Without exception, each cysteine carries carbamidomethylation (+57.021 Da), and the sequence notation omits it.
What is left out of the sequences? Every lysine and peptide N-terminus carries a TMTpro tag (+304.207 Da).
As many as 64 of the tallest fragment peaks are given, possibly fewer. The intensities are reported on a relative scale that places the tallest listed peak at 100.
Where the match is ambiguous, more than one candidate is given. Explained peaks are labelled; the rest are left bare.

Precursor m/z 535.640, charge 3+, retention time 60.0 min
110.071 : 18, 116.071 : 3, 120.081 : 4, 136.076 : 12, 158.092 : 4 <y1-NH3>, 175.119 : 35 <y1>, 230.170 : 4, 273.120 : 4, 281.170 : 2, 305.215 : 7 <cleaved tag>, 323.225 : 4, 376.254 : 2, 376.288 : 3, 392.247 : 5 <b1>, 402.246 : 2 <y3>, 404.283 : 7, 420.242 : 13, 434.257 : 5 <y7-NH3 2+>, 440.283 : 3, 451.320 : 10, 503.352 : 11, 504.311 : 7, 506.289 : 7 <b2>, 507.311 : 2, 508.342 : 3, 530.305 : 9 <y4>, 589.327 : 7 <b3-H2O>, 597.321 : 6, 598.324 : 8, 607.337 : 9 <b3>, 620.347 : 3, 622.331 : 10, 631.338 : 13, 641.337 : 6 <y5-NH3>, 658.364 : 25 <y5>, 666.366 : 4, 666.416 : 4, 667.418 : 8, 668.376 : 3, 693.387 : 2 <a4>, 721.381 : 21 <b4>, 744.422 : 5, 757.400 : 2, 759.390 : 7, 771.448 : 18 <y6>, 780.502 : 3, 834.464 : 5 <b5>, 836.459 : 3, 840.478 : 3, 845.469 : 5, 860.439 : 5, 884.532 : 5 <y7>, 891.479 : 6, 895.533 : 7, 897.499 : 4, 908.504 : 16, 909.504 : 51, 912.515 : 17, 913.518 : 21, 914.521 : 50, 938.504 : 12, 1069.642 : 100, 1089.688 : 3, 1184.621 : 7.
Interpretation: SNTNLLQQNLR
Certainty: 99%
Mods: only the fixed ones | Molecular formula: C61[13C]7H118N20[15N]2O22 | Backbone bonds with an ion: 9 of 10 | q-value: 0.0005 | Residues whose order the peaks leave open: N9-L10

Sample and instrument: The sample material stems from Rattus norvegicus. Recorded for this sample: material: hippocampus; time: young adult (8 weeks old at start); tmt mix: ethanol gavage and water gavage rats; fraction: 4. The digestion used trypsin. The instrument used was Q Exactive HF.